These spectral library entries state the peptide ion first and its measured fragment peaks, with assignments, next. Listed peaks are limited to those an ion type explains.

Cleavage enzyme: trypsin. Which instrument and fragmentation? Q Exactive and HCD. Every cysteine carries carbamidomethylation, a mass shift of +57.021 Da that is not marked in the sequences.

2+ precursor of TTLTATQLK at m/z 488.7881
74.06 205 a1
84.04 64 Imm-Q-17
84.08 89 Imm-K-17
86.10 999 Imm-L/I
101.07 29 Imm-Q
129.10 95 y1-18
130.09 537 y1-17
145.10 42 internal TA-28
147.11 59 y1
173.09 75 internal TA
175.11 620 a2
185.09 340 b2-18
187.14 201 internal TL-28
197.13 63 internal TL-18
203.10 422 b2
215.14 151 internal TL
268.17 41 internal LTA-18
286.18 37 internal LTA
298.18 169 b3-18
316.19 31 b3
378.73 31 y7-18^2+
429.26 37 y8-18^2+
560.34 197 y5
661.39 334 y6
756.46 27 y7-18
774.47 236 y7
Probability: 98%

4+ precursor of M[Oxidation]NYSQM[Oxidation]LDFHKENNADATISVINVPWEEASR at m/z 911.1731
256.14 41 internal PW-28
262.09 97 b2
262.15 17 y2
284.14 49 internal PW
327.20 28 internal VIN
333.19 45 y3
361.15 19 b3-64
413.18 26 internal PWE
425.15 82 b3
437.71 217 y7^2+
462.23 62 y4
487.24 15 y8^2+
512.18 15 b4
542.23 19 internal PWEE
591.27 89 y5
681.28 14 b17^3+
714.97 15 b18^3+
777.35 106 y6
856.39 18 y7-18
857.38 33 y7-17
874.41 999 y7
923.43 15 b24^3+
973.47 82 y8
985.90 22 b16^2+
1015.39 17 b8
1021.42 26 b17^2+
1062.94 42 b18-18^2+
1070.49 28 y9-17
1071.95 38 b18^2+
1087.52 230 y9
1119.48 15 b19-18^2+
1119.98 22 b19-17^2+
1128.49 25 b19^2+
1163.00 100 b20-18^2+
1172.01 40 b20^2+
1183.57 20 y10-17
1200.60 103 y10
1212.53 38 b21-18^2+
1221.54 25 b21^2+
1299.67 15 y11
1335.10 16 b23^2+
1369.68 13 y12-17
1386.71 30 y12
Probability: 99%